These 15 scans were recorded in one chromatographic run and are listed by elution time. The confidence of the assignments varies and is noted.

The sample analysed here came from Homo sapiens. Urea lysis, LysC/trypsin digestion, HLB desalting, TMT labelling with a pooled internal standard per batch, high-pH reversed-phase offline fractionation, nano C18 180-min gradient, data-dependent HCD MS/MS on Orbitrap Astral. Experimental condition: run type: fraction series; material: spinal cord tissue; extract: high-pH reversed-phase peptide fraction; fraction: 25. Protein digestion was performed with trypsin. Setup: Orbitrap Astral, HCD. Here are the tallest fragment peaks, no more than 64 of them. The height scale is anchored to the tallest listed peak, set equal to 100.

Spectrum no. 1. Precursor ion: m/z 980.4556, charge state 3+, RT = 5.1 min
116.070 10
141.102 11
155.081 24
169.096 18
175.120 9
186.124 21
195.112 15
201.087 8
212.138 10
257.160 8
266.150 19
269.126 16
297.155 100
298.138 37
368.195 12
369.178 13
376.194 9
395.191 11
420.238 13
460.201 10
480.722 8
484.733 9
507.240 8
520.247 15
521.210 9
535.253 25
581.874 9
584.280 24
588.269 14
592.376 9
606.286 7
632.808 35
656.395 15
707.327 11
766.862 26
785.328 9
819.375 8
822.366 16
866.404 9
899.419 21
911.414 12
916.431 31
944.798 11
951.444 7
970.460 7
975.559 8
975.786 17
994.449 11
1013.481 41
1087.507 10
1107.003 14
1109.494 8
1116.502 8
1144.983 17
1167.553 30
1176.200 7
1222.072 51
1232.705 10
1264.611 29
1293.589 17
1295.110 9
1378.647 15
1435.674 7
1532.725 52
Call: [Acetyl]-SAPAQPPAEGTEGTAPGGGPPGPPPNMTSNR [0.90]
Matched intensity: 63%; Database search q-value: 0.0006; Organism: Homo sapiens
Explained peaks: 141.102 is int. AP-CO; 155.081 is int. PG; 169.096 is int. AP; 175.120 is y1; 195.112 is int. PP; 201.087 is b2; 266.150 is int. PPA; 269.126 is int. PGGG; 297.155 is int. PAQ; 298.138 is b3; 368.195 is int. APAQ; 369.178 is b4; 376.194 is y3; 395.191 is int. PPAE; 507.240 is y9++; 584.280 is y11++; 632.808 is y12++; 766.862 is y16++; 819.375 is y7; 899.419 is y8-NH3; 916.431 is y8; 1013.481 is y9; 1116.502 is y24-NH3++; 1167.553 is y11; 1222.072 is y26++; 1264.611 is y12; 1378.647 is y14; 1435.674 is y15; 1532.725 is y16

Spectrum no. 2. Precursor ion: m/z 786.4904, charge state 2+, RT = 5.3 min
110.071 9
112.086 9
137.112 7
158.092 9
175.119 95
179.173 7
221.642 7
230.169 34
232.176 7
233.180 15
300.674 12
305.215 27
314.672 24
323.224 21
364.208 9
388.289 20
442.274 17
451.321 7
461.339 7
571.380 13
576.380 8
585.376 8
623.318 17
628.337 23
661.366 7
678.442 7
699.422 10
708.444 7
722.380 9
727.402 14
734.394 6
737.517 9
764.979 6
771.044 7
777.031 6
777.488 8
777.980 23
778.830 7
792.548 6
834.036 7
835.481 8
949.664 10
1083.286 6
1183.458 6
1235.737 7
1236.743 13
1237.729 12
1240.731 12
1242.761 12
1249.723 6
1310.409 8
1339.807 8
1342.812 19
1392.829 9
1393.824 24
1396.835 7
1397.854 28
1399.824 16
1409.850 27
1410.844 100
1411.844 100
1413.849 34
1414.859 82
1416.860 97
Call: [TMTpro]-K[TMTpro]LVGYLDR [0.98]
Matched intensity: 22%; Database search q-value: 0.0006; Organism: Homo sapiens
Explained peaks: 112.086 is imm(R-NH3); 158.092 is y1-NH3; 175.119 is y1; 305.215 is cleaved tag; 576.380 is b5-H2O++; 585.376 is b5++; 623.318 is y5; 722.380 is y6; 737.517 is b1; 777.488 is prec-H2O++; 777.980 is prec-NH3++; 835.481 is y7; 949.664 is b3; 1397.854 is b7

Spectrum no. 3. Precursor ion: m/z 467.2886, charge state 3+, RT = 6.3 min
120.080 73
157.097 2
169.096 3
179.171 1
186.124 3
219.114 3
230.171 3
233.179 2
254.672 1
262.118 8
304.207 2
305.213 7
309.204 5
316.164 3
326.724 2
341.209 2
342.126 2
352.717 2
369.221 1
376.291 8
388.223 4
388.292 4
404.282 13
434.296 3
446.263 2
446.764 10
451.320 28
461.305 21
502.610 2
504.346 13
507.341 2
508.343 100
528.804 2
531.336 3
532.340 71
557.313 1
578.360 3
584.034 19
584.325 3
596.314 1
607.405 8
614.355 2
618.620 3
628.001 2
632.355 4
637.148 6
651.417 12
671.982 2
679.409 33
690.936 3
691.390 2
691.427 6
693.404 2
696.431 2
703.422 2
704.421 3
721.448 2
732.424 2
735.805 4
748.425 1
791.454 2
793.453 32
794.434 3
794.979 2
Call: [TMTpro]-VGAFNVGK[TMTpro] [0.99]
Matched intensity: 77%; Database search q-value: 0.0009; Organism: Homo sapiens
Explained peaks: 120.080 is imm(F); 157.097 is int. VG; 219.114 is int. AF; 254.672 is y2++; 262.118 is int. FN; 304.207 is y3++; 305.213 is cleaved tag; 352.717 is y4-NH3++; 376.291 is a1; 404.282 is b1; 434.296 is y1-NH3; 451.320 is y1; 461.305 is b2; 504.346 is a3; 508.343 is y2; 532.340 is b3; 607.405 is y3; 651.417 is a4; 679.409 is b4; 704.421 is y4-NH3; 721.448 is y4; 793.453 is b5

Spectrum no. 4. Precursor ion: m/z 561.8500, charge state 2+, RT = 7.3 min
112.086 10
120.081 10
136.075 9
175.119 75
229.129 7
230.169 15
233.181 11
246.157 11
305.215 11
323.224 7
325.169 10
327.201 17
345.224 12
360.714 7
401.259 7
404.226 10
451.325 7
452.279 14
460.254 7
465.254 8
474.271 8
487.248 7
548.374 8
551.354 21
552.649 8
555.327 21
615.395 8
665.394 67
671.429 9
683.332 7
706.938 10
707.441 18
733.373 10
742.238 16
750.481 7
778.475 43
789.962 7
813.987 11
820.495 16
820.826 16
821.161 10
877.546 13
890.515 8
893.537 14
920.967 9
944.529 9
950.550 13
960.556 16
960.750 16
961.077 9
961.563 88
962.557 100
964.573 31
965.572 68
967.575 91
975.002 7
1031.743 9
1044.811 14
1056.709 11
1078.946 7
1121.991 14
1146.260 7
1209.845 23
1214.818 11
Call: [TMTpro]-FVNLVAR [0.99]
Matched intensity: 29%; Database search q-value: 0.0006; Organism: Homo sapiens
Explained peaks: 112.086 is imm(R-NH3); 120.081 is imm(F); 175.119 is y1; 229.129 is y2-NH3; 246.157 is y2; 305.215 is cleaved tag; 327.201 is int. VNL; 345.224 is y3; 452.279 is b1; 551.354 is b2; 555.327 is y5-NH3; 665.394 is b3; 671.429 is y6; 750.481 is a4; 778.475 is b4; 877.546 is b5

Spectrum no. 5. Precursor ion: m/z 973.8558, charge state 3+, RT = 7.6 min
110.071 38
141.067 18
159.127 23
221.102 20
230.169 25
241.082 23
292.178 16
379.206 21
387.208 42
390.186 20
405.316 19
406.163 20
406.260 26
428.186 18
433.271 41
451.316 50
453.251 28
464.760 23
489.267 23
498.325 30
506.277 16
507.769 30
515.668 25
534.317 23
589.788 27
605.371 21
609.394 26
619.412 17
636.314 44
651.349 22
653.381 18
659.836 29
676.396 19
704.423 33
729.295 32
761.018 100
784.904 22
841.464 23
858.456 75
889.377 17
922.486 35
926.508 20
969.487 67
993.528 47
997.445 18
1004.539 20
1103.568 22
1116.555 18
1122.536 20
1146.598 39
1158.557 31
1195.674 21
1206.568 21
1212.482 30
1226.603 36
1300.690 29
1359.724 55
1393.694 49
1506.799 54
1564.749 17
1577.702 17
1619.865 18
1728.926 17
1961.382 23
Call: [TMTpro]-QTIGNSC[Carbamidomethyl]GTIGLIHAVANNQDK[TMTpro] [0.90]
Matched intensity: 33%; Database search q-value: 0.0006; Organism: Homo sapiens
Explained peaks: 110.071 is imm(H); 379.206 is int. HAVA; 428.186 is int. ANNQ; 433.271 is b1; 451.316 is y1; 534.317 is b2; 619.412 is a3; 676.396 is y3-H2O; 704.423 is b4; 922.486 is y5; 993.528 is y6; 1122.536 is b8; 1146.598 is y8-NH3; 1206.568 is b9-NH3; 1226.603 is b21-NH3++; 1300.690 is y9; 1393.694 is b11; 1506.799 is b12; 1619.865 is b13

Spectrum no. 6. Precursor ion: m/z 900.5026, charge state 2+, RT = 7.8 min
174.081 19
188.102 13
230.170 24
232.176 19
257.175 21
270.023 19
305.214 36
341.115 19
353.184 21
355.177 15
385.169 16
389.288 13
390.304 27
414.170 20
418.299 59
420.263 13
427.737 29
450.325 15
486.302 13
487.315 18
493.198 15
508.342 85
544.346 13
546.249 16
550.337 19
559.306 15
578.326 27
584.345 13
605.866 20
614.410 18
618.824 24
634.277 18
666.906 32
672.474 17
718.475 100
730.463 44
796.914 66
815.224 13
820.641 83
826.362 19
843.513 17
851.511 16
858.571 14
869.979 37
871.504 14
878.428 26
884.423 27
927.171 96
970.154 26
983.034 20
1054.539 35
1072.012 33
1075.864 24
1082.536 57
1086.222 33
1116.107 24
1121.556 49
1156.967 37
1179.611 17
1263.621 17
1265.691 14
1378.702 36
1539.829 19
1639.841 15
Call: [TMTpro]-LC[Carbamidomethyl]SSC[Carbamidomethyl]GLPLGK[TMTpro] [0.90]
Matched intensity: 25%; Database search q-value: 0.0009; Organism: Homo sapiens
Explained peaks: 305.214 is cleaved tag; 390.304 is a1; 418.299 is b1; 508.342 is y2; 550.337 is a2; 578.326 is b2; 718.475 is y4; 1054.539 is a7; 1082.536 is b7

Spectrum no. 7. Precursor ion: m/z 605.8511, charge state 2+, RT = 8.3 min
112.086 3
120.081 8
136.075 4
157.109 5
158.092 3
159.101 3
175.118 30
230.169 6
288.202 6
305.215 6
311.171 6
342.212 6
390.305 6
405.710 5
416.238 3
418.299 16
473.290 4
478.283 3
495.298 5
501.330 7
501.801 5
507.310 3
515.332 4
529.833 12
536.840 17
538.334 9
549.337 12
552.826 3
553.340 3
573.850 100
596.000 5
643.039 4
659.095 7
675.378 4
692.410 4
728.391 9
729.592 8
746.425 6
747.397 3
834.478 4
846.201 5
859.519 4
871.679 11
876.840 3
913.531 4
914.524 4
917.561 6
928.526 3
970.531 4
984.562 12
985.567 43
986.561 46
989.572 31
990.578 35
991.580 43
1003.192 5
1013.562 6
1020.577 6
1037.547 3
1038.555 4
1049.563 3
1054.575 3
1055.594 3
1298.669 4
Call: [TMTpro]-LMM[Oxidation]NLLR [0.90]
Matched intensity: 29%; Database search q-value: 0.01
Explained peaks: 112.086 is imm(R-NH3); 157.109 is y1-H2O; 158.092 is y1-NH3; 175.118 is y1; 288.202 is y2; 305.215 is cleaved tag; 390.305 is a1; 418.299 is b1; 515.332 is y4; 549.337 is b2; 573.850 is prec-CH4SO++

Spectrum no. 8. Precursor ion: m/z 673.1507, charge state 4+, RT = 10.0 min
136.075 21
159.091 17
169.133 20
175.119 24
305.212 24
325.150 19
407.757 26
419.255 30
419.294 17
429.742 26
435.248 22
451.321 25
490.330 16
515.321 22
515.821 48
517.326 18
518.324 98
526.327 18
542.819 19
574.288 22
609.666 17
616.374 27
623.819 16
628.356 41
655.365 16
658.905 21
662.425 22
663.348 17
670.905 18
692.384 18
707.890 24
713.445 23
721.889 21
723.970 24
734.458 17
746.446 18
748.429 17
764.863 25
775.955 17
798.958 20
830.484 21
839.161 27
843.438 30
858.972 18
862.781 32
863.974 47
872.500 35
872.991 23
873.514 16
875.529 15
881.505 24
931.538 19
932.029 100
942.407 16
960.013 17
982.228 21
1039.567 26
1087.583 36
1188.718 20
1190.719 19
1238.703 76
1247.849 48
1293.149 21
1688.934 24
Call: [TMTpro]-NVPVITGSK[TMTpro]DLQNVNITLR [0.90]
Matched intensity: 25%; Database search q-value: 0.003; Organism: Homo sapiens
Explained peaks: 175.119 is y1; 305.212 is cleaved tag; 419.255 is b1; 490.330 is a2; 518.324 is b2; 616.374 is y5; 692.384 is int. GSK[TMTpro]D; 872.500 is y13-H2O++; 872.991 is y13-NH3++; 881.505 is y13++; 932.029 is y14++

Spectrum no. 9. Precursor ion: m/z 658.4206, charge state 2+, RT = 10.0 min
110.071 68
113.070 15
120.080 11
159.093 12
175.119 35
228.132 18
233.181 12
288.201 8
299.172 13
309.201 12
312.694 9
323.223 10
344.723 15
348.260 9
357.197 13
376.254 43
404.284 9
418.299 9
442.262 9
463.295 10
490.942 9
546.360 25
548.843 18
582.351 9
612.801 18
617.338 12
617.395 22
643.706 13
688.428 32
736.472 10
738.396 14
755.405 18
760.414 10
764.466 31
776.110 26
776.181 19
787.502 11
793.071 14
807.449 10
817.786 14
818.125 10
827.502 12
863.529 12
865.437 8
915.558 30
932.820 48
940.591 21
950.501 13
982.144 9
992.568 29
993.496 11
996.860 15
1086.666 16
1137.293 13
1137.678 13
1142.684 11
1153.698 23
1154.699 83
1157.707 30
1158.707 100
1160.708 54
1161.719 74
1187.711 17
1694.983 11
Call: [TMTpro]-ALGAAVQLLR [0.99]
Matched intensity: 19%; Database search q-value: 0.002; Organism: Homo sapiens
Explained peaks: 175.119 is y1; 288.201 is y2; 348.260 is a1; 376.254 is b1; 546.360 is b3; 617.395 is b4; 688.428 is b5; 787.502 is b6; 827.502 is y8; 915.558 is b7; 940.591 is y9

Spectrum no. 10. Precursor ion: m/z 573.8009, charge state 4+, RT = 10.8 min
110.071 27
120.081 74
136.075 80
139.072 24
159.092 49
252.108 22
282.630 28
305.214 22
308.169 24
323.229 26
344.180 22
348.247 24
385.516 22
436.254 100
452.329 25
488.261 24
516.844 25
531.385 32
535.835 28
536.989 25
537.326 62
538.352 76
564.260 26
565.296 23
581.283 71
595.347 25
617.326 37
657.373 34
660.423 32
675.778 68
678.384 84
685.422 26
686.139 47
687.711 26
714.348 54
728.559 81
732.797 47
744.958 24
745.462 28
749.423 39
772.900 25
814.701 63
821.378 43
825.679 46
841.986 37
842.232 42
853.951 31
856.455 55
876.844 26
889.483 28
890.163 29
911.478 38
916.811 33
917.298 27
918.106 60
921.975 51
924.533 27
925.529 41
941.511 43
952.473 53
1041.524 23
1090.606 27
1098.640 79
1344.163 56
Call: [TMTpro]-MIEAVQNHIGSLNWGYR [0.90]
Matched intensity: 28%; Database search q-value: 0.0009; Organism: Homo sapiens
Explained peaks: 110.071 is imm(H); 136.075 is imm(Y); 159.092 is imm(W); 282.630 is y4-NH3++; 305.214 is cleaved tag; 436.254 is b1; 564.260 is y4-NH3; 581.283 is y4; 678.384 is b3; 714.348 is y12-NH3++; 749.423 is b4; 856.455 is b13++; 952.473 is y8; 1090.606 is b7

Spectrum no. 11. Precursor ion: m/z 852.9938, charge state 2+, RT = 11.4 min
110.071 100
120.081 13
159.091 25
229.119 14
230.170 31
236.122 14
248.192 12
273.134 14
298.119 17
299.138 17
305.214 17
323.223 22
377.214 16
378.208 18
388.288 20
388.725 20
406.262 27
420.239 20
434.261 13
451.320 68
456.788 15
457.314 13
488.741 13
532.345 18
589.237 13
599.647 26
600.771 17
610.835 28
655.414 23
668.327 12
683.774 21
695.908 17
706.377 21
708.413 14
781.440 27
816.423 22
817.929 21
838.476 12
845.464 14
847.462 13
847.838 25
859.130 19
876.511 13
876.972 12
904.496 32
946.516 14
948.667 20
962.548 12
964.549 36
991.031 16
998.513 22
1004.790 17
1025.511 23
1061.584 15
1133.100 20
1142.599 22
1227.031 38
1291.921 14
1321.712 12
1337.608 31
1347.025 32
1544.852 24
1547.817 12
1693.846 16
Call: [TMTpro]-TEFVSLLC[Carbamidomethyl]K[TMTpro] [0.90]
Matched intensity: 11%; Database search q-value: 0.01; Organism: Homo sapiens
Explained peaks: 120.081 is imm(F); 305.214 is cleaved tag; 406.262 is b1; 451.320 is y1; 781.440 is b4

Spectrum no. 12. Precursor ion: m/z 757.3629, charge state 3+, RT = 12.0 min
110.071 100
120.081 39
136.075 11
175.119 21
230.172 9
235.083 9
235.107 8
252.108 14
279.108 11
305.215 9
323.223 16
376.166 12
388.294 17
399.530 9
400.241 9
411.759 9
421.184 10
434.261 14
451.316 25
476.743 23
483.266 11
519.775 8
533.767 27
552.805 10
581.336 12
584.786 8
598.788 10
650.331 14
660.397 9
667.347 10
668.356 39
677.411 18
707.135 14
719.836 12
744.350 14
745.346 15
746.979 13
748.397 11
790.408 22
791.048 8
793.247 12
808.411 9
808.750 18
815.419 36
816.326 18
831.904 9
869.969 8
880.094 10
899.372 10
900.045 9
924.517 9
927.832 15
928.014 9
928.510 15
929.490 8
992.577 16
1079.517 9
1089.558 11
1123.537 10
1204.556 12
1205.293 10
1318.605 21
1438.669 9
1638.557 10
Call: [TMTpro]-EFSFHNFNQAFGFMSR [0.99]
Matched intensity: 45%; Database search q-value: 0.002; Organism: Homo sapiens
Explained peaks: 110.071 is imm(H); 120.081 is imm(F); 175.119 is y1; 235.107 is int. FS; 252.108 is int. HN; 305.215 is cleaved tag; 376.166 is y3-NH3; 434.261 is b1; 476.743 is b5++; 533.767 is b6++; 581.336 is b2; 598.788 is b7-NH3++; 668.356 is b3; 719.836 is b9-NH3++; 744.350 is y6; 815.419 is b4; 1204.556 is y10; 1318.605 is y11; 1438.669 is b9-NH3

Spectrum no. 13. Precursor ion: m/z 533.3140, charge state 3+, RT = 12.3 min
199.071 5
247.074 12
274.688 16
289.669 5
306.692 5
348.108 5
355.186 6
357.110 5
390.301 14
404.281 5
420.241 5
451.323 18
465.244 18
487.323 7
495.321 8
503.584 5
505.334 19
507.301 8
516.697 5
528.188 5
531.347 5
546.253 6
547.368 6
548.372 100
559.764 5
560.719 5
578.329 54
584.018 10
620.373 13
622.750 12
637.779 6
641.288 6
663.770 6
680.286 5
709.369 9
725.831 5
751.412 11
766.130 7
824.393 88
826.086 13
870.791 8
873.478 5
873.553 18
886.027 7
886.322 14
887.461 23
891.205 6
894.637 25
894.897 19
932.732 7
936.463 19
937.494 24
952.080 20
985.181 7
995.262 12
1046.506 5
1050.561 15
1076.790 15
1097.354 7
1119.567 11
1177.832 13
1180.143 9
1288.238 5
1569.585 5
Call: [TMTpro]-C[Carbamidomethyl]IMDLLPK[TMTpro] [0.99]
Matched intensity: 40%; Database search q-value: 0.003; Organism: Homo sapiens
Explained peaks: 247.074 is int. MD; 274.688 is y2++; 451.323 is y1; 465.244 is b1; 531.347 is y2-NH3; 548.372 is y2; 578.329 is b2; 709.369 is b3; 824.393 is b4; 1050.561 is b6

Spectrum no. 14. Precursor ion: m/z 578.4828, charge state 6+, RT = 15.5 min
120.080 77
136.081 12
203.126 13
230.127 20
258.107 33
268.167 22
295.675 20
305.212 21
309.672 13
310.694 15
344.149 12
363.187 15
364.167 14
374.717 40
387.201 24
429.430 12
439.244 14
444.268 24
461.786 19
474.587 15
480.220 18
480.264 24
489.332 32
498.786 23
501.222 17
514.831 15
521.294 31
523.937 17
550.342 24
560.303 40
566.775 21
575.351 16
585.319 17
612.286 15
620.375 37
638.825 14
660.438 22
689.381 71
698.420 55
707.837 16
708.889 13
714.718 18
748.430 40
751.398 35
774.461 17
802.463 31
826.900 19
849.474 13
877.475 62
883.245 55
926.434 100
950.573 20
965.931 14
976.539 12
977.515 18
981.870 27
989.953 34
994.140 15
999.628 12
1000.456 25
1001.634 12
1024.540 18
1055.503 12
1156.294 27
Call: [TMTpro]-DTPALFNFTTQELSSNPPLATILIPPHAR [0.60]
Explained peaks: 120.080 is imm(F); 305.212 is cleaved tag; 480.264 is y4; 521.294 is b2; 560.303 is y5-NH3; 689.381 is b4; 698.420 is y13++; 802.463 is b5; 999.628 is y9-H2O

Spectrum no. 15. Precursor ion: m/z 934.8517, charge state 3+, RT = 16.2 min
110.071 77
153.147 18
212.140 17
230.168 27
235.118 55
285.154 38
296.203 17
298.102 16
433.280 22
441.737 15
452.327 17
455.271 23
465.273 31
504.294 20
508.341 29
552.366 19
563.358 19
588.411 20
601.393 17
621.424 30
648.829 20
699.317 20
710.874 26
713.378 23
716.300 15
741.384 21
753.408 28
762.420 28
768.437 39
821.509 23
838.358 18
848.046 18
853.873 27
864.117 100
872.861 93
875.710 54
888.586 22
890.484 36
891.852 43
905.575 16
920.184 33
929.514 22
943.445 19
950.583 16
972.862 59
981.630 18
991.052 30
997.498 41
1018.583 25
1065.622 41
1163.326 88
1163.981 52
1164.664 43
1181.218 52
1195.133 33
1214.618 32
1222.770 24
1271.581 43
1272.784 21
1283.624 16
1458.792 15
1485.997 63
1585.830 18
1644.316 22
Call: [TMTpro]-YDWLDIWDGIPHVGPLIGK[TMTpro] [0.60]
Explained peaks: 110.071 is imm(H); 508.341 is y2; 621.424 is y3; 741.384 is a3; 888.586 is y6; 997.498 is b5